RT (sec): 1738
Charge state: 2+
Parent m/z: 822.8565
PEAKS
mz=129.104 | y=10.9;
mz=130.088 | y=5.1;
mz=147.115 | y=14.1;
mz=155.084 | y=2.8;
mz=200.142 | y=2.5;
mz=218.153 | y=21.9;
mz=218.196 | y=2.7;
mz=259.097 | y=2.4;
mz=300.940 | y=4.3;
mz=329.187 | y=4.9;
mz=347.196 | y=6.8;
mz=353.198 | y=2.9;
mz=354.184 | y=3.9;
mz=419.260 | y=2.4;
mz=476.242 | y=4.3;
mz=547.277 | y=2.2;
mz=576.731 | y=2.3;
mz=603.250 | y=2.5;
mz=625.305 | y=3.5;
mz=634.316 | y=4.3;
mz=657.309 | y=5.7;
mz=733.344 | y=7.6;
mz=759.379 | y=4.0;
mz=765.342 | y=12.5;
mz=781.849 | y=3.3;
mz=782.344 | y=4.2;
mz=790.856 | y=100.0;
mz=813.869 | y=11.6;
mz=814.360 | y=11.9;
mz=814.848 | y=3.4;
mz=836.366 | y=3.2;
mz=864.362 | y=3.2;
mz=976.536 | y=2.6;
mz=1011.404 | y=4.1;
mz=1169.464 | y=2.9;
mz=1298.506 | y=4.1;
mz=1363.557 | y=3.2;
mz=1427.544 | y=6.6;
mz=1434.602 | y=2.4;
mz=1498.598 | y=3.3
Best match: DTDRDNFM(ox)SAEEAK, near certain
Elemental formula: C65H101N19O29S; Precursor error: +15.3 ppm; Intensity explained: 80%; Cleavages seen: 10 of 13; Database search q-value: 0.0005; Protein: ATP-dependent Clp protease proteolytic subunit (clpP, A0A2R7ZYR3); Observed mass: 1643.698 Da
Fragment ions: {"y1-H2O": 129.104, "y1-NH3": 130.088, "y1": 147.115, "y2-H2O": 200.142, "y2": 218.153, "y3-H2O": 329.187, "y3": 347.196, "y4": 476.242, "y5": 547.277, "b10-NH3(2+)": 576.731, "b5": 603.250, "y11-CH4SO(2+)": 625.305, "y6": 634.316, "y11(2+)": 657.309, "y13-CH4SO(2+)": 733.344, "y13(2+)": 765.342, "precursor-CH4SO(2+)": 790.856, "a7": 836.366, "b7": 864.362, "b8": 1011.404, "b10": 1169.464, "b11": 1298.506, "b12-CH4SO": 1363.557, "b12": 1427.544, "b13-CH4SO": 1434.602, "b13": 1498.598}

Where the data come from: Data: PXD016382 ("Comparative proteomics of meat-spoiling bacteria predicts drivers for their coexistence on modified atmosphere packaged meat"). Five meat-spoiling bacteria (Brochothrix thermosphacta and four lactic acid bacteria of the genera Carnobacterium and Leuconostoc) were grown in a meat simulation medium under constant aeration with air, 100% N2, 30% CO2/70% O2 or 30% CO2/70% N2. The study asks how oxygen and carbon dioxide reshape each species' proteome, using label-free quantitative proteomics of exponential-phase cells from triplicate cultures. The sample: material: bacterial cells; medium: meat simulation medium; time: exponential growth phase. Digestion enzyme: trypsin. Measured on Q Exactive HF-X (HCD).